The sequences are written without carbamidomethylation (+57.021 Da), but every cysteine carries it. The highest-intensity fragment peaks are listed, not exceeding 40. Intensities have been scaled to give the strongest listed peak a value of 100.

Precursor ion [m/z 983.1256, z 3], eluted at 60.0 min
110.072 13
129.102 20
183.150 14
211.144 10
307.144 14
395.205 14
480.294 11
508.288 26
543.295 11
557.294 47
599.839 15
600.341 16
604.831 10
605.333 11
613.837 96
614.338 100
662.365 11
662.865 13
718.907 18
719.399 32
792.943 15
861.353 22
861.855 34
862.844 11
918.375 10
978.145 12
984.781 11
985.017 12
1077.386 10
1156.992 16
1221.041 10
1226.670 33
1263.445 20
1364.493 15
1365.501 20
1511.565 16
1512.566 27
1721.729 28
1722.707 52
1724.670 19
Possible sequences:
  GVTHLKPGDHALPIFTGECGECTYCK: 90%
Modified residues: only the fixed ones
Explained intensity: 70%
Backbone bonds with an ion: 10 of 25
Identified fragments: {"imm H": 110.07, "a2": 129.10, "LP-CO internal": 183.15, "LP internal": 211.14, "y2": 307.14, "b4": 395.21, "a5": 480.29, "b5": 508.29, "b11++": 557.29, "b12-H2O++": 604.83, "b12-H2O++ isotope": 605.33, "b12++": 613.84, "b12++ isotope": 614.34, "b13++": 662.37, "b13++ isotope": 662.87, "b14++": 718.91, "y14++": 861.35, "y14++ isotope": 861.86, "y8": 1077.39, "b12": 1226.67, "y10": 1263.45, "y11": 1364.49, "y11 isotope": 1365.50, "y12": 1511.57, "y12 isotope": 1512.57}

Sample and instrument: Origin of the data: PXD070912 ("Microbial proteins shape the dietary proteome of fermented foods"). Conditions of this sample: material: tempeh; extract: SDS lysate, S-Trap tryptic peptides. The peptides come from proteins digested with trypsin. Instrument: Orbitrap Exploris 480; fragmentation: HCD.